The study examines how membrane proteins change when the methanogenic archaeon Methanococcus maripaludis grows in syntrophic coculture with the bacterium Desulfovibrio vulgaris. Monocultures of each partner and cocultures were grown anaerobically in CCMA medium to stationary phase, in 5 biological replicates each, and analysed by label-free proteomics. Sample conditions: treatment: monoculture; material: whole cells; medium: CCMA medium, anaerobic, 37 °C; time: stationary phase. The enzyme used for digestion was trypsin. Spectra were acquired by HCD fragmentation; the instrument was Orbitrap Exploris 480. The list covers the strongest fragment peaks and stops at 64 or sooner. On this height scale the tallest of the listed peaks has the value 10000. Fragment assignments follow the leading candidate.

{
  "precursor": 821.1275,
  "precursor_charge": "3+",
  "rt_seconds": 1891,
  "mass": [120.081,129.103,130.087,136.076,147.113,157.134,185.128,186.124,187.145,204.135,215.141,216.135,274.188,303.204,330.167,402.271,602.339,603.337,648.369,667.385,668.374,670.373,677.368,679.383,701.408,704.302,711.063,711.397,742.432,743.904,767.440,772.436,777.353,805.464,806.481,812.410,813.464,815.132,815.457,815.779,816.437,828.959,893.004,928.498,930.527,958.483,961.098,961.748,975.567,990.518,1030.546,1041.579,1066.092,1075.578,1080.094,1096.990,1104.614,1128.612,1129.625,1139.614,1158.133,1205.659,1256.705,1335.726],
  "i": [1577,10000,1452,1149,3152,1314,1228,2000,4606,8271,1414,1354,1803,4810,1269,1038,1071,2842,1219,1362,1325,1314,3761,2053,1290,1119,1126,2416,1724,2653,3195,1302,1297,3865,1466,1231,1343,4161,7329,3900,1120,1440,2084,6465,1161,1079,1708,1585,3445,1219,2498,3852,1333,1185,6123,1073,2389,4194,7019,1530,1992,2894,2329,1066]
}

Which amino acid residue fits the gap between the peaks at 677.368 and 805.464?
The two peaks differ by 128.096; this matches lysine (K), residue mass 128.095.

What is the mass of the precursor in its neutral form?
Taking the proton mass 1.00728 off the m/z and then multiplying by 3 gives 2460.361 Da.

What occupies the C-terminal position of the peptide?
Lysine [K].

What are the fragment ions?
y1 = 147.113; y2 = 204.135; y3 = 303.204; y4 = 402.271; y7 = 677.368; y8 = 805.464; y10 = 975.567; y11 = 1104.614; y12 = 1205.659; y12 2+ = 603.337; y13 2+ = 667.385; y15 2+ = 767.440; y20 3+ = 701.408; b6 = 742.432; b7 = 813.464; b8 = 928.498; b9 = 1041.579; b10 = 1128.612; b11 = 1256.705; b12 2+ = 679.383; b13 2+ = 743.904; b15 2+ = 828.959; b16 2+ = 893.004; b19 2+ = 1030.546; b20 2+ = 1080.094; b21 2+ = 1129.625; b22 2+ = 1158.133; y1-H2O = 129.103; y1-NH3 = 130.087; y2-H2O = 186.124; y6-H2O = 602.339; y16-NH3 2+ = 816.437; b12-H2O 2+ = 670.373; parent-H2O 3+ = 815.132; parent-NH3 3+ = 815.457; internal LA-CO = 157.134; internal LA = 185.128; internal SK = 216.135

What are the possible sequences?
MIDRILADLSKTEGIKGSMVVGK (high, 99%)